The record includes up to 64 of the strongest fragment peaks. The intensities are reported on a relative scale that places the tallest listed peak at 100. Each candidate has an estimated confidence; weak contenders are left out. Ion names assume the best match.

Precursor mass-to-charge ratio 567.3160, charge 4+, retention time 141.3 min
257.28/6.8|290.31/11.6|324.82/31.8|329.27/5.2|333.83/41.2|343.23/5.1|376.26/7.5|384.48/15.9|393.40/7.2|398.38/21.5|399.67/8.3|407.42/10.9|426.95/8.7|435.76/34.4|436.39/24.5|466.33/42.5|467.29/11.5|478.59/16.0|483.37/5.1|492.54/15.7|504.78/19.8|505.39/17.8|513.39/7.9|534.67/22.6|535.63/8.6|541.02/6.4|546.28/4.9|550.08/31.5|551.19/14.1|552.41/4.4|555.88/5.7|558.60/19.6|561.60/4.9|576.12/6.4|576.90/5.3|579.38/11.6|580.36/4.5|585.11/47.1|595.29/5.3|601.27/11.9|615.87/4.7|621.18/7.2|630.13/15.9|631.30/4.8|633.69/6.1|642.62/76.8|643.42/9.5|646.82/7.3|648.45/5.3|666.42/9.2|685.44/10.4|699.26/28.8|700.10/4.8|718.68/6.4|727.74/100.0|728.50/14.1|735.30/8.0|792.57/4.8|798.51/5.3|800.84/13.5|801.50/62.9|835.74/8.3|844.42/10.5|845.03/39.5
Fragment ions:
m/z 376.26: y1
m/z 513.39: y2
m/z 685.44: y4
m/z 343.23: y4²⁺
m/z 798.51: y5
m/z 504.78: y7²⁺
m/z 585.11: y8²⁺
m/z 642.62: y9²⁺
m/z 699.26: y10²⁺
m/z 727.74: y11²⁺
m/z 800.84: y12²⁺
m/z 844.42: y13²⁺
m/z 601.27: y14³⁺
m/z 329.27: b1
m/z 466.33: b2
m/z 579.38: b3
m/z 290.31: b3²⁺
m/z 666.42: b4
m/z 333.83: b4²⁺
m/z 407.42: b5²⁺
m/z 435.76: b6²⁺
m/z 492.54: b7²⁺
m/z 550.08: b8²⁺
m/z 630.13: b9²⁺
m/z 735.30: b11²⁺
m/z 648.45: b4-H2O
m/z 467.29: b2 M+1
m/z 580.36: b3 M+1
Best match: (tmt)-VHLSFGLDC(cam)PILGDHK(tmt) (prob. 99%)
Chemical formula: C97[13C]8H166N24[15N]2O27S | Monoisotopic mass: 2265.2346 Da | Mass error: +0.2 ppm | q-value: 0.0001 | Protein match: Pseudouridylate synthase RPUSD4, mitochondrial (RPUSD4, Q96CM3) | Location: 273-288 | Protein's organism: Homo sapiens | Observed mass: 2265.235 Da

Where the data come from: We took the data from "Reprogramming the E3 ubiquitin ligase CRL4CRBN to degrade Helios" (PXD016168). The origin of the sample is Homo sapiens. Urea lysis, reduction/alkylation, methanol/chloroform precipitation, LysC/trypsin digestion, TMT 11-plex labelling, high-pH reversed-phase fractionation into 24 pooled fractions; nanoLC 190 min gradient on Orbitrap Fusion Lumos. Sample conditions: run type: fraction series; strain: Jurkat; material: cells; health: T-cell acute lymphoblastic leukemia cell line; time: 4 hours; tmt channels: vehicle (DMSO) x3, ALV1 1 µM, ALV2 1 µM; fraction: 8. Protease for the digest: trypsin. Measured on Orbitrap Fusion Lumos (CID). Low-resolution MS/MS; allow 0.5 m/z on fragment masses.